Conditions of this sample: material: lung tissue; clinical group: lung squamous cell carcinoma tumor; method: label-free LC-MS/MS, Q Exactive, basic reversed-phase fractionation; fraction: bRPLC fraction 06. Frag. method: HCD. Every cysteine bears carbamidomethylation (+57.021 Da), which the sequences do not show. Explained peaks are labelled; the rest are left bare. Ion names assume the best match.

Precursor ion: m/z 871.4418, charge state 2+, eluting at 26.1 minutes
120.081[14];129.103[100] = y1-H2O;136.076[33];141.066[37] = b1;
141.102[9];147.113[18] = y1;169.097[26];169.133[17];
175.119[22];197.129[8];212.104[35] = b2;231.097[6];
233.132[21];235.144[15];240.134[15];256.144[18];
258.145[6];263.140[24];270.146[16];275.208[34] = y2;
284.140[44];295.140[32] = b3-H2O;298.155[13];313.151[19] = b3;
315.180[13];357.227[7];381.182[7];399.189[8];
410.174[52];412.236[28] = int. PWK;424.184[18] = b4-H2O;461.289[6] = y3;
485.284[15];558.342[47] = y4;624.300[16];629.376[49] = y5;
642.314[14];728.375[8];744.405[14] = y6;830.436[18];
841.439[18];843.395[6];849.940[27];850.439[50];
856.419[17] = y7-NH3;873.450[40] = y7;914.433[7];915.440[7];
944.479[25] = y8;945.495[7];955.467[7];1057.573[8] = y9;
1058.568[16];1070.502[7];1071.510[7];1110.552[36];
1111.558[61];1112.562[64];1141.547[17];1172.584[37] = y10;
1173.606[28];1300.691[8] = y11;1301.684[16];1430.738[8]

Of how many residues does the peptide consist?
15 residues.

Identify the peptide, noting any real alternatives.
(+43.01)-PATEKDLAEDAPWKK (very high)

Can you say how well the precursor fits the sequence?
Error in ppm: +0.4 (calculated m/z 871.4414).

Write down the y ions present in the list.
y1, y2, y3, y4, y5, y6, y7, y8, y9, y10 and y11.